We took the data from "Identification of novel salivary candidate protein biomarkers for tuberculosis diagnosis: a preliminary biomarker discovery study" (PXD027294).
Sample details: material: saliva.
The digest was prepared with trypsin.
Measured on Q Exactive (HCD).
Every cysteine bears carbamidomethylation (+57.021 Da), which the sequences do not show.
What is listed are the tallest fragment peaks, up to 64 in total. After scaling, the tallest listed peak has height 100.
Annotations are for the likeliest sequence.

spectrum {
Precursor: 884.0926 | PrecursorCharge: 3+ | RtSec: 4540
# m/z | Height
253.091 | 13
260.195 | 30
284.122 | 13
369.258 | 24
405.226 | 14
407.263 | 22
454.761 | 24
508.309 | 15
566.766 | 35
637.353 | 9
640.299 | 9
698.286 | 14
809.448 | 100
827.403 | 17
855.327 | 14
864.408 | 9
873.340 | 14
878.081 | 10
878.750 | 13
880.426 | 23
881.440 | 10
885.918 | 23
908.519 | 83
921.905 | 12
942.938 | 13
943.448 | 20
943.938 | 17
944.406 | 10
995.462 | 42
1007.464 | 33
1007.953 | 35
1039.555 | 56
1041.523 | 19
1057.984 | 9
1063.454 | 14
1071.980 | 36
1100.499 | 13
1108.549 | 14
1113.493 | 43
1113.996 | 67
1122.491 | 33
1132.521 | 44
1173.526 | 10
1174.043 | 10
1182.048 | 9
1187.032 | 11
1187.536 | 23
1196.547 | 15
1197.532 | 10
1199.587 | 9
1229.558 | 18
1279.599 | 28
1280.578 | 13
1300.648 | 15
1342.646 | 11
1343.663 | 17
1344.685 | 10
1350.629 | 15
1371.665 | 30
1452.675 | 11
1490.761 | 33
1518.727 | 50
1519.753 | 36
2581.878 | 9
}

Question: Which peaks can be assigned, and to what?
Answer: 260.195 y2 +LK, 407.263 y3 +F, 508.309 y4 +T, 637.353 y5 +E, 880.426 y7 +NE, 995.462 y8 +D, 1132.521 y9 +H, 566.766 y9^2, 1279.599 y10 +F, 640.299 y10^2, 1350.629 y11 +A, 369.258 b3 +LVR, 809.448 b7, 405.226 b7^2, 908.519 b8 +V, 454.761 b8^2, 1039.555 b9 +M, 1199.587 b10 +C, 1300.648 b11 +T, 1371.665 b12 +A, 1518.727 b13 +F, 885.918 b15^2 +HD, 942.938 b16^2 +N, 1007.464 b17^2 +E, 1071.980 b18^2 +E, 1122.491 b19^2 +T, 1063.454 b18-17^2, 1113.493 b19-18^2, 1113.996 b19-17^2, 1187.032 b20-18^2, 1187.536 b20-17^2, 878.081 p-18^3, 253.091 int(HD)

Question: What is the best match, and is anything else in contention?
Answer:
* LVRPEVDVMCTAFHDNEETFLK (0.99)